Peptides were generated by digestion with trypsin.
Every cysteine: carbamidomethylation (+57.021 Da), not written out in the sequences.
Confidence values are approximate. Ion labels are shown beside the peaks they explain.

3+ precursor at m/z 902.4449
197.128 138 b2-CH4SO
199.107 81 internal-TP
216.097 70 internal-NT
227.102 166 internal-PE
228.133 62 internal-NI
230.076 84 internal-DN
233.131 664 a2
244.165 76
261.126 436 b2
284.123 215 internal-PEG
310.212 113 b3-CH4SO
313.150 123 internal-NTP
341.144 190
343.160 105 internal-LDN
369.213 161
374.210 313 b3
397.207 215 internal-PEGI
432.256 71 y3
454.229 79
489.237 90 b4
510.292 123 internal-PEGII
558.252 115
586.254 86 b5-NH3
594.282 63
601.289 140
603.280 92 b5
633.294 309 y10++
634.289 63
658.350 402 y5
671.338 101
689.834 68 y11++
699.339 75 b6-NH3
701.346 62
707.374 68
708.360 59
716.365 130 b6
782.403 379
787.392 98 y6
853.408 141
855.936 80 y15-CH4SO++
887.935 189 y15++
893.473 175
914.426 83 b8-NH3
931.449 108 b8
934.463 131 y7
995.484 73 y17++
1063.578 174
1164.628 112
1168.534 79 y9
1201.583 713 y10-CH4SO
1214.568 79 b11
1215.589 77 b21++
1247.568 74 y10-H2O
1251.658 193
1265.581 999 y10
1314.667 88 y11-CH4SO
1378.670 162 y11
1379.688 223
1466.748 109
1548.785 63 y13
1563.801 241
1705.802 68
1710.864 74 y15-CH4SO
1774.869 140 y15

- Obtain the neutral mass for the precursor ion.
  From (m/z − 1.00728) × 3 we get 2704.313 Da.

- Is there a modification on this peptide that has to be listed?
  Yes: oxidation on M1 and oxidation on M16.

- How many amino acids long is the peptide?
  Peptide length = 23 residues.

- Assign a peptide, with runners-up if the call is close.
  M(+15.99)LLDNINTPEGIIPSM(+15.99)FEPEREK, near certain

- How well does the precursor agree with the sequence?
  The theoretical value, m/z 902.4435, yields a relative error of +1.5 ppm.

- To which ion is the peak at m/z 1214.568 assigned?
  m/z 1214.568 is assigned as b11, that is, the first 11 residues (MLLDNINTPEG), charge 1+.

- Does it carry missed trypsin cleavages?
  The count is 1, after R21.

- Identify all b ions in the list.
  b2, b3, b4, b5, b6, b8, b11 and b21.